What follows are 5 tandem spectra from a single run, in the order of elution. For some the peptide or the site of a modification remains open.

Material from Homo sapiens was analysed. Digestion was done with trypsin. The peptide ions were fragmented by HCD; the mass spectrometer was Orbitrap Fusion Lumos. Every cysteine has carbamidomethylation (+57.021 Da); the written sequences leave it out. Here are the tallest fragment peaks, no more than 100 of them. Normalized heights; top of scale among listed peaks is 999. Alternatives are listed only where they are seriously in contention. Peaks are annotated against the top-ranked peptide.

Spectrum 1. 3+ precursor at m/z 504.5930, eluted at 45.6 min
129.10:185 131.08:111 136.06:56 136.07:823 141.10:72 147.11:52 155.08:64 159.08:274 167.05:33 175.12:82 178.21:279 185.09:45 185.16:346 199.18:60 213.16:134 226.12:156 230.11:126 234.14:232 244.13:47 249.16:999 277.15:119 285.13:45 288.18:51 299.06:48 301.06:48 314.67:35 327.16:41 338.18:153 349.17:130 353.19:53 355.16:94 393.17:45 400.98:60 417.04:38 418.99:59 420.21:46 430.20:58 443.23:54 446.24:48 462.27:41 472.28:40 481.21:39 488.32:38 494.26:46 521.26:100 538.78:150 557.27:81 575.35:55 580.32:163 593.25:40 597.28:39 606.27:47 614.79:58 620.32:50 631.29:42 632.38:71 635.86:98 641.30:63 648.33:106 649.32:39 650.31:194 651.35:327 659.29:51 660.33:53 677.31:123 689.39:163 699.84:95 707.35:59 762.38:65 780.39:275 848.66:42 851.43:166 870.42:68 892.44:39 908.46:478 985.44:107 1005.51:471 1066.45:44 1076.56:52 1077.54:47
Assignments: nothing assigned
Assignment: not identified

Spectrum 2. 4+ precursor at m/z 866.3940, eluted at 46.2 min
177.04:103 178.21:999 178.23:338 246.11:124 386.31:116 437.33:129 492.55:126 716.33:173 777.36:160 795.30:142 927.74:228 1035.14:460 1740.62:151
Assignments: nothing assigned
Assignment: no reliable match

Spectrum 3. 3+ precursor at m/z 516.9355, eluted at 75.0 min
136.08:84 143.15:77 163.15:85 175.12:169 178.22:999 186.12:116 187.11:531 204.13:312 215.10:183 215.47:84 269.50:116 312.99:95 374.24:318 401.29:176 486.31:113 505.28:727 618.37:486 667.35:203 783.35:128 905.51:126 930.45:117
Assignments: nothing assigned
Assignment: unknown

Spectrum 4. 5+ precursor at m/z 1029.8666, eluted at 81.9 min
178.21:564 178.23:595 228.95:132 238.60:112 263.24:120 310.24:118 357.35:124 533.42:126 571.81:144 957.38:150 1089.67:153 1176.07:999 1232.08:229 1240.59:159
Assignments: nothing assigned
Assignment: no peptide assigned

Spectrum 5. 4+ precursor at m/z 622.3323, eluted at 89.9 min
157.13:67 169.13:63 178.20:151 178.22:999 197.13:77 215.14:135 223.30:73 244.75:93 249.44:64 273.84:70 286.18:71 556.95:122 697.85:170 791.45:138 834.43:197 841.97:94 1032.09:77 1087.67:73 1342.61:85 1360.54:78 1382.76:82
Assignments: nothing assigned
Assignment: no confident match